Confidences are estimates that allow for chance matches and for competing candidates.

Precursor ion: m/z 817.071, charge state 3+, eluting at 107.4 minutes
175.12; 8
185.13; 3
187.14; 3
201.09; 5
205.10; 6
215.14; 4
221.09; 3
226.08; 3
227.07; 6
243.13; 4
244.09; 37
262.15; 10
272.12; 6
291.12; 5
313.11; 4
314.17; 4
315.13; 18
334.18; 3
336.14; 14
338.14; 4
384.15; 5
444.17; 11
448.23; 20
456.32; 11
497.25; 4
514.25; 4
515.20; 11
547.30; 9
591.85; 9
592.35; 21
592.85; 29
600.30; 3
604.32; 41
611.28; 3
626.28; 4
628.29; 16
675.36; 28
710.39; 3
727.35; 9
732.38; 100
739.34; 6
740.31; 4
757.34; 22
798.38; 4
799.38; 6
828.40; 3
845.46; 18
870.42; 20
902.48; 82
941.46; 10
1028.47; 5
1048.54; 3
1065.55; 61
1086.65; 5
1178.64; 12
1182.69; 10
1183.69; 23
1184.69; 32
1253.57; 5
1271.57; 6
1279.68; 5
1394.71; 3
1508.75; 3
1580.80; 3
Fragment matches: y_1 +R 175.12, y_2 +S 262.15, y_3 +W 448.23, y_4 +V 547.30, y_5 +G 604.32, y_6 +A 675.36, y_7 +G 732.38, y_8 +L 845.46, y_9 +G 902.48, y_10 +Y 1065.55, y_11 +L 1178.64, y_12 +T 1279.68, y_13 +D 1394.71, y_14 +N 1508.75, b_2 +DQ 244.09, b_3 +A 315.13, b_4 +E 444.17, b_6 +AL 628.29, b_7 +E 757.34, b_8 +I 870.42, b_9 +A 941.46, b_12 +NDT 1271.57, b_2-H2O 226.08, b_2-NH3 227.07, b_7-NH3 740.31, b_12-H2O 1253.57, a_6 600.30, internal AL 185.13, internal TL-CO 187.14, internal AE 201.09, internal TL 215.14, internal YG 221.09, internal LE 243.13, internal AEA 272.12, internal EAL 314.17, internal LYG 334.18
Rank 1: DQAEALEIANDTLYGLGAGVWSR (99%)
Mods: none
Molecular formula: C107H165N29O37
Calculated mass: 2448.1921 Da
Bonds covered: 20 of 22
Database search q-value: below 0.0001
Protein: Aldehyde dehydrogenase (adh, A1B4L2)
Residues: 417-439
Protein's organism: Paracoccus denitrificans

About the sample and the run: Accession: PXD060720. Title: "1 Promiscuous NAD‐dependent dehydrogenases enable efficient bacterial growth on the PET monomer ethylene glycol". Biological source: Paracoccus denitrificans SD1. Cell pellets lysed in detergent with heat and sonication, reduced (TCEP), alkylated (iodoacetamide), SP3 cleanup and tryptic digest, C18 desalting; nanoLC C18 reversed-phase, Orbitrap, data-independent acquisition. Conditions of this sample: material: cells. The enzyme used for digestion was trypsin. How were the spectra acquired? On Orbitrap Exploris 480, using HCD.